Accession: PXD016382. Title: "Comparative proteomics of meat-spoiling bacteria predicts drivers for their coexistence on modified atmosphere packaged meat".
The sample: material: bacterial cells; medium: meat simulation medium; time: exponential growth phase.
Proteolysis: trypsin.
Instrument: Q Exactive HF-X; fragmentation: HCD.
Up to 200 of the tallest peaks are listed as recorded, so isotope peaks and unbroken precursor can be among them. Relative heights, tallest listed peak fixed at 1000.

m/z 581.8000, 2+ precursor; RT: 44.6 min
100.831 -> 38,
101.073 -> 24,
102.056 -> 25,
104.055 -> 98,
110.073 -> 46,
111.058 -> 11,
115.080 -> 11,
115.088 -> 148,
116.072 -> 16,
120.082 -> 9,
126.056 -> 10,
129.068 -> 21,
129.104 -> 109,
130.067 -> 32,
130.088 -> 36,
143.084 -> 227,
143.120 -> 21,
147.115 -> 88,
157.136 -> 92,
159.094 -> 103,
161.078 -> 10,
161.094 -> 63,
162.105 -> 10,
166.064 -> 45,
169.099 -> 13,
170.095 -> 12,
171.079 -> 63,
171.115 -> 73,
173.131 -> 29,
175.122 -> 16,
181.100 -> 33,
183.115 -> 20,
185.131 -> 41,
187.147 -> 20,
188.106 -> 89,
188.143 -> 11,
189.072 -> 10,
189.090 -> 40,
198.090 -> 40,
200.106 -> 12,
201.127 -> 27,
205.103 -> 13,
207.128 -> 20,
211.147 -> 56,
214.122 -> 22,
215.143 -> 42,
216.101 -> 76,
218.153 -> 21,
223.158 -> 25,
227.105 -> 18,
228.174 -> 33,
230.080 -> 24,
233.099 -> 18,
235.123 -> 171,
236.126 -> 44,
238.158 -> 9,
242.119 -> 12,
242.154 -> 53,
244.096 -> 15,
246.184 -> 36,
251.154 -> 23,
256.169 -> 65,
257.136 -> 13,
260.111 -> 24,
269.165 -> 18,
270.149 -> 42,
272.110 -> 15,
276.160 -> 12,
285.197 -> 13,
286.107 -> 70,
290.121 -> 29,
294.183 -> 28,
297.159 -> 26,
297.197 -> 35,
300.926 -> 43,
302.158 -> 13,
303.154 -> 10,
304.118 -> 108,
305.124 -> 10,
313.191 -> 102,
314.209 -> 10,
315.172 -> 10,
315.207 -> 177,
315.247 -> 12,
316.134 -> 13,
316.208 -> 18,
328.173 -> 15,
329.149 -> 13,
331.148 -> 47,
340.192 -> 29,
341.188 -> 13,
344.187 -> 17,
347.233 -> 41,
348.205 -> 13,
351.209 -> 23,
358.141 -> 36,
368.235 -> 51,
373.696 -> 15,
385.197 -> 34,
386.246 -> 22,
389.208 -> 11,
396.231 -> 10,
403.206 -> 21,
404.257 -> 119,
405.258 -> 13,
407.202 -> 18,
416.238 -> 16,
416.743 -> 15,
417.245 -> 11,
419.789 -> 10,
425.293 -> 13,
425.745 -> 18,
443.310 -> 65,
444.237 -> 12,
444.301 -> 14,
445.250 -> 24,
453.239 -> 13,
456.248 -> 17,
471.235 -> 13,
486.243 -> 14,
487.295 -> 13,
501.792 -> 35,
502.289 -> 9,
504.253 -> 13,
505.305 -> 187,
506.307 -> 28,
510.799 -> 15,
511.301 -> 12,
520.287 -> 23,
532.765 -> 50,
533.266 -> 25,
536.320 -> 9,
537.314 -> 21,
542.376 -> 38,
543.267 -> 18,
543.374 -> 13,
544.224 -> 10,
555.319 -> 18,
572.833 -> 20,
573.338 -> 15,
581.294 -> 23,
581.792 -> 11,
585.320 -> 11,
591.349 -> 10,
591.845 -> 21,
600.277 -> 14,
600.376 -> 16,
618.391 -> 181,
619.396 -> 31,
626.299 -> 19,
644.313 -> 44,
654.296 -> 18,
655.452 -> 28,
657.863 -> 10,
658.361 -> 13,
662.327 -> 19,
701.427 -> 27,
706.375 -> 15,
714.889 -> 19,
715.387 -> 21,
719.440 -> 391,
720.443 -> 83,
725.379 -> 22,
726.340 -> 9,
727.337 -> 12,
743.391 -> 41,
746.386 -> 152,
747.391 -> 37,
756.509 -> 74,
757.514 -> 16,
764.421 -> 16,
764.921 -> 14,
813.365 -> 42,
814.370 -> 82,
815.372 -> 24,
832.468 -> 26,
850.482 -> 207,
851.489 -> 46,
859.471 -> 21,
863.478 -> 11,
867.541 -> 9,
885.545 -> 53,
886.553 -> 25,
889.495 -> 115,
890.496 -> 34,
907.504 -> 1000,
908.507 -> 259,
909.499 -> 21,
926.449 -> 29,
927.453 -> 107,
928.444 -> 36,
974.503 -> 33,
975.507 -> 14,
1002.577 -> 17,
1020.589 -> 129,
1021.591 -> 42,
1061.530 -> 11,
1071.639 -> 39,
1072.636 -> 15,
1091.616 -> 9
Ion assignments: 746.386 = y6 | 129.104 = y1-H2O | 304.118 = b3 | 104.055 = immonium M | 147.115 = y1 | 286.107 = b3-H2O | 171.079 = b2-H2O | 161.094 = a2 | 189.090 = b2 | 747.391 = y6 13C | 130.088 = y1-NH3 | 974.503 = y8 | 102.056 = immonium E | 520.287 = y4 | 859.471 = y7 | 407.202 = y3 | 373.696 = y6^2 | 975.507 = y8 13C | 276.160 = y2 | 1061.530 = y9 | 581.792 = precursor^2 | 305.124 = b3 13C
Likeliest peptide: TSDLPELMEK [high, 90%]
Molecular formula: C49H83N11O19S; Share of listed intensity explained: 12%; Cleavages seen: 8 of 9; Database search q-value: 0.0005; Observed mass: 1161.585 Da; Order taken from the database: P5-E6
Likely co-fragmented peptide: AAIGMTLTGTVK/2 at m/z 581.84, with 143.084 = b2 | 246.184 = y2 | 256.169 = b3 | 313.191 = b4 | 347.233 = y3 | 404.257 = y4 | 444.237 = b5 | 505.305 = y5 | 618.391 = y6 | 719.440 = y7 | 850.482 = y8 | 907.504 = y9 | 1020.589 = y10